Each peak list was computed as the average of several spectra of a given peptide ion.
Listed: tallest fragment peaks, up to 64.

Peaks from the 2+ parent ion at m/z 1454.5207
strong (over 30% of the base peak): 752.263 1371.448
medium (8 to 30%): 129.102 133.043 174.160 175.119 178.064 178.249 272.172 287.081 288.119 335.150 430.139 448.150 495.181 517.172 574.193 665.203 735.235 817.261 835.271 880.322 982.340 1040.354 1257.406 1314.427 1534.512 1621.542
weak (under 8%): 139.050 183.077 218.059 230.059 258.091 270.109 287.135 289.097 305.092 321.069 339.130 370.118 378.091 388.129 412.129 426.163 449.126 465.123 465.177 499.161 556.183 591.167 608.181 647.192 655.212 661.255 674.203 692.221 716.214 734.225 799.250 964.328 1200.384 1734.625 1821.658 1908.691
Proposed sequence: (+42.01)-TGSC(+57.02)C(+57.02)GSTFSSLSYGGGC(+57.02)C(+57.02)QPC(+57.02)C(+57.02)C(+57.02)R (prob. 99%)
Modified residues: acetylation on the N-terminus, carbamidomethylation on C4, carbamidomethylation on C5, carbamidomethylation on C18, carbamidomethylation on C19, carbamidomethylation on C22, carbamidomethylation on C23 and carbamidomethylation on C24
Formula: C110H170N36O43S7
Theoretical neutral mass: 2907.0267 Da
Bonds covered: 19 of 24
Fragment matches: 175.12 is y1, 335.15 is y2, 495.18 is y3, 655.21 is y4, 880.32 is y6, 1040.35 is y7, 1200.38 is y8, 1257.41 is y9, 1314.43 is y10, 1371.45 is y11, 1534.51 is y12, 1621.54 is y13, 1734.63 is y14, 1821.66 is y15, 1908.69 is y16, 288.12 is b3, 448.15 is b4, 608.18 is b5, 665.20 is b6, 735.24 is y5-17, 183.08 is b2-18, 270.11 is b3-18, 430.14 is b4-18, 647.19 is b6-18, 734.23 is b7-18, 835.27 is b8-18, 982.34 is b9-18, 218.06 is int C(+57.02)G, 258.09 is int PC(+57.02), 287.08 is int GSC(+57.02)-18, 289.10 is int C(+57.02)Q, 305.09 is int GSC(+57.02), 321.07 is int C(+57.02)C(+57.02), 378.09 is int C(+57.02)C(+57.02)G, 449.13 is int C(+57.02)C(+57.02)Q, 465.12 is int GSC(+57.02)C(+57.02), 133.04 is immonium C(cam)

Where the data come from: The material is from Homo sapiens. These are HCD spectra.